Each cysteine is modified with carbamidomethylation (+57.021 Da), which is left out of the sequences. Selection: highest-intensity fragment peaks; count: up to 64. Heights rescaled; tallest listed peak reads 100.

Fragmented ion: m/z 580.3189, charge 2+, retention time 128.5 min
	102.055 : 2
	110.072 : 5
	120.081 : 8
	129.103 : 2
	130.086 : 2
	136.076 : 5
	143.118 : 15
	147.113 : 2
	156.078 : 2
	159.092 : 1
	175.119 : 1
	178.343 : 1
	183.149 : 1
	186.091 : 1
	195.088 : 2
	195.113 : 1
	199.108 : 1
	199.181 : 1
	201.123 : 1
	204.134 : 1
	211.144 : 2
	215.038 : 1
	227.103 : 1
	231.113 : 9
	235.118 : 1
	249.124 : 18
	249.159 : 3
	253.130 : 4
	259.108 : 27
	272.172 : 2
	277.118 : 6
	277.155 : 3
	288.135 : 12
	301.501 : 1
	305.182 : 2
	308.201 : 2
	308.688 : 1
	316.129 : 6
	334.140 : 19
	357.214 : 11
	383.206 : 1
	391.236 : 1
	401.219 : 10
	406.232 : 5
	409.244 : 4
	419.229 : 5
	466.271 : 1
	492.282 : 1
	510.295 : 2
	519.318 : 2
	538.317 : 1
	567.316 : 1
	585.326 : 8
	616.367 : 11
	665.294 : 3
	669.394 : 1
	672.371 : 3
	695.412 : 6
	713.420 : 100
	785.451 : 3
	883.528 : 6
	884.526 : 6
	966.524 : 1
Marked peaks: 147.113 y1, 204.134 y2, 305.182 y3, 406.232 y4, 519.318 y5, 616.367 y6, 308.688 y6^2+, 713.420 y7, 357.214 y7^2+, 883.528 y9, 277.118 b2, 334.140 b3, 129.103 y1-H2O, 130.086 y1-NH3, 695.412 y7-H2O, 259.108 b2-H2O, 316.129 b3-H2O, 102.055 a1, 249.124 a2, 183.149 internal-IP-CO, 195.113 internal-PP, 211.144 internal-IP, 409.244 internal-PPLT, 510.295 internal-PPLTT, 567.316 internal-PPLTTG, 120.081 imm F, 884.526 y9 13C
Peptide: EFGIPPLTTGK - very strong
Calculated monoisotopic mass: 1158.6285 Da | Error: -4.5 ppm | From protein: F-actin monooxygenase (MICAL2, A0A8V0ZN88) | Position in protein: 587-597 | Organism: Gallus gallus | Neutral mass: 1158.623 Da | Stretches of unproven order: E1-F2

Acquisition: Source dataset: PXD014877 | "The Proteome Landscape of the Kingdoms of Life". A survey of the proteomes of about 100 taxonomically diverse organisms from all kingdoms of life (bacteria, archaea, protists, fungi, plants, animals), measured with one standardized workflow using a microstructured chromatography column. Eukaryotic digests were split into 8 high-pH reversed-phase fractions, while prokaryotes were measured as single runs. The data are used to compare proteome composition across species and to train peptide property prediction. Recorded for this sample: organism: Gallus gallus; fraction: high-pH fraction 7. Protein cleavage by trypsin. The peptide ions were fragmented by HCD; the mass spectrometer was Q Exactive.